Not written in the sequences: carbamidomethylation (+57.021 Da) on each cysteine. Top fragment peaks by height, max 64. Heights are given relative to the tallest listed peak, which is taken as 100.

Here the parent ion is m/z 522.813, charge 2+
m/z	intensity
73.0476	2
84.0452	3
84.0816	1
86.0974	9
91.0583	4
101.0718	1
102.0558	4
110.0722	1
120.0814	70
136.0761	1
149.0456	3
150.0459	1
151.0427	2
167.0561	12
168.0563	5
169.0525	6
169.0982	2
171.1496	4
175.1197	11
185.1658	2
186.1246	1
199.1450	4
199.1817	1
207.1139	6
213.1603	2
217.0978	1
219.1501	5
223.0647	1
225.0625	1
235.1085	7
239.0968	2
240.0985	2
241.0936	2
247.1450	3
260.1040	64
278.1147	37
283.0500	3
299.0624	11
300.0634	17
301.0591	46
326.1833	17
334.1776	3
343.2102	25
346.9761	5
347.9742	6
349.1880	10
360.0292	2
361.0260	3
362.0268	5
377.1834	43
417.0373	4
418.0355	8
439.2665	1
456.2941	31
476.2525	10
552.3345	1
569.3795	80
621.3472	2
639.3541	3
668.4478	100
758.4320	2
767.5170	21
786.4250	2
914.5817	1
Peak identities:
86.0974,Imm-L/I
120.0814,Imm-F
169.0982,internal PA
171.1496,internal VV-CO
175.1197,y1
185.1658,internal VI-CO
199.1450,internal VV
213.1603,internal VI
219.1501,internal FV-CO
247.1450,internal FV
260.1040,b2-H2O
278.1147,b2
326.1833,y3-NH3
343.2102,y3
349.1880,a3
377.1834,b3
439.2665,y4-NH3
456.2941,y4
476.2525,b4
569.3795,y5
668.4478,y6
767.5170,y7
914.5817,y8
Candidate peptides:
#1 [+43.0058]-SFVVIIPAR: probable, 90%
PTMs: carbamylation on the N-terminus
Chemical formula: C49H81N13O12
Backbone bonds with an ion: 7 of 8
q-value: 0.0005
Observed mass: 1043.611 Da

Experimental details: Sample from Enterobacter cloacae. Sample conditions: strain: ATCC 23355; material: cell lysate; extract: streptavidin enrichment of click-labelled proteins. Proteins were cut into peptides with trypsin. The instrument was Q Exactive Plus. Where isotope peaks gave a fragment's charge, it was converted to its singly charged m/z.